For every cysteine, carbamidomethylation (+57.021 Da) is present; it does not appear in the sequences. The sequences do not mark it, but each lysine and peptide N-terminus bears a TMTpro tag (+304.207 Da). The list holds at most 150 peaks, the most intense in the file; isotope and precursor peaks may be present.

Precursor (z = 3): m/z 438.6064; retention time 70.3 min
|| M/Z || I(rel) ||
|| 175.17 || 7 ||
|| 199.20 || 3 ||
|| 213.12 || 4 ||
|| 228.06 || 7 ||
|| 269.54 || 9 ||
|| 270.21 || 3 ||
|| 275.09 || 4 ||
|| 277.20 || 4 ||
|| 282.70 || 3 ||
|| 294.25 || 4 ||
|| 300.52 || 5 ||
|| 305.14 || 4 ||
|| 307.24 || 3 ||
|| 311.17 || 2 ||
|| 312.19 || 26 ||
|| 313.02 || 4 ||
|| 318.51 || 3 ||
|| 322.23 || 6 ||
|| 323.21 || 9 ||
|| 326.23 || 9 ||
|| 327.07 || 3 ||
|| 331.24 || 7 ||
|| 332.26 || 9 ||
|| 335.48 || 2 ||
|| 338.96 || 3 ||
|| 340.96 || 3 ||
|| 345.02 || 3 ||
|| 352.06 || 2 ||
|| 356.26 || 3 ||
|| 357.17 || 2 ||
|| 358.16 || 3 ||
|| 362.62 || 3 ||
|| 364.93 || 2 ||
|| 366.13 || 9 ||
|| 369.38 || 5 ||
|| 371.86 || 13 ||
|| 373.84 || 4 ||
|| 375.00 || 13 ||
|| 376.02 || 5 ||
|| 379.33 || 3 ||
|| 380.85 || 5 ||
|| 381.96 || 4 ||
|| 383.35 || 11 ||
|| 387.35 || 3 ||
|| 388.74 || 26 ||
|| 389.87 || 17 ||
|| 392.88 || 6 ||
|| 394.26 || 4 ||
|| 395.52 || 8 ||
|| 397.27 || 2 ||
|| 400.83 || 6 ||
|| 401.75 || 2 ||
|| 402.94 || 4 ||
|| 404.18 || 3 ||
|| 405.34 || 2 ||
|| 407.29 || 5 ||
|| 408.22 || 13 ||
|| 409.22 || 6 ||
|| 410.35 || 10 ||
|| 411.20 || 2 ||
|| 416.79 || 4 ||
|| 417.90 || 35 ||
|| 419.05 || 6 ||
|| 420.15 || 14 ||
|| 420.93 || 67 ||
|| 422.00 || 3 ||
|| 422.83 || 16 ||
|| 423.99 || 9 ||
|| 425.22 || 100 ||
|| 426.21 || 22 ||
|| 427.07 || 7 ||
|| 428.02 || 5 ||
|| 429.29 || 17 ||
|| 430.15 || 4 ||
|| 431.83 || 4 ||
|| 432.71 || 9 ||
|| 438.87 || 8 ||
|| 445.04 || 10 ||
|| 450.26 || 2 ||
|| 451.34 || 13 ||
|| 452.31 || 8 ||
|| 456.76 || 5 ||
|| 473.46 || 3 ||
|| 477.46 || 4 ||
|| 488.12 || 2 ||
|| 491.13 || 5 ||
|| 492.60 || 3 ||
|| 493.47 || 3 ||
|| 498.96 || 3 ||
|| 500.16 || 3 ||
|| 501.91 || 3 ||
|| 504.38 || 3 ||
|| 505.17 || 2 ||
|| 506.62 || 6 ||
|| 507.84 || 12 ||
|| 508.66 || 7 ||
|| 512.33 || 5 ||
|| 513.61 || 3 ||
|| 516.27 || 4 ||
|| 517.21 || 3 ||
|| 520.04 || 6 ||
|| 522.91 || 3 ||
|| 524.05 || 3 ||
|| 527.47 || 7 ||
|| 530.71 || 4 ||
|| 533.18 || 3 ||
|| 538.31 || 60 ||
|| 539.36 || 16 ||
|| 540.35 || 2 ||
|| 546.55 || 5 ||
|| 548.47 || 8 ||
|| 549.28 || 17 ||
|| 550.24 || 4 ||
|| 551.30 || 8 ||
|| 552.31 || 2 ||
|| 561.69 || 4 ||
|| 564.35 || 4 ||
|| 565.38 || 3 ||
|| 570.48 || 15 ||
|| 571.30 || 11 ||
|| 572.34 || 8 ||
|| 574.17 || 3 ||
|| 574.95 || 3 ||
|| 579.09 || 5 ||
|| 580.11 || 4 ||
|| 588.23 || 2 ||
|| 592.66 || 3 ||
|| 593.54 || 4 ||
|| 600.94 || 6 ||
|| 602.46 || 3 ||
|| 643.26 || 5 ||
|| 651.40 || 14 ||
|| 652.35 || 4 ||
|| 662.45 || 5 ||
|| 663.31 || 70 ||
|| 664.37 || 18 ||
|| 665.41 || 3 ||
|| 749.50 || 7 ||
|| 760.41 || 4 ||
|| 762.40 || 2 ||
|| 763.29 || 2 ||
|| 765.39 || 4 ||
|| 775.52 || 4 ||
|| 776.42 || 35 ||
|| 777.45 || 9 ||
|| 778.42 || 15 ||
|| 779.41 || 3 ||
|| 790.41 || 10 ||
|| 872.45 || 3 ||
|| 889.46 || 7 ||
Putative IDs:
- MLNLLIHR - 0.99
Theoretical neutral mass: 1312.7974 Da | Explained intensity: 40% | Cleavages seen: 6 of 7 | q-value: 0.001 | Species: Homo sapiens
Annotated peaks:
  175.17 y1+
  269.54 y4++
  312.19 y2+
  326.23 y5++
  383.35 y6++
  388.74 b4++
  408.22 a1+ or y3-NH3+
  425.22 y3+
  426.21 y3+ 13C
  432.71 prec-H2O+++
  538.31 y4+
  539.36 y4+ 13C
  549.28 b2+
  550.24 b2+ 13C
  570.48 b7++
  651.40 y5+
  652.35 y5+ 13C
  663.31 b3+
  664.37 b3+ 13C
  765.39 y6+
  776.42 b4+
  777.45 b4+ 13C

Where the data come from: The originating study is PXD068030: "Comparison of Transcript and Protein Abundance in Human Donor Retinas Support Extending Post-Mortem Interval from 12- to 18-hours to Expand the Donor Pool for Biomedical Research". The sample is from Homo sapiens. Proteolysis: trypsin. Measured on Orbitrap Eclipse (CID). Fragment m/z values are accurate only to about 0.5.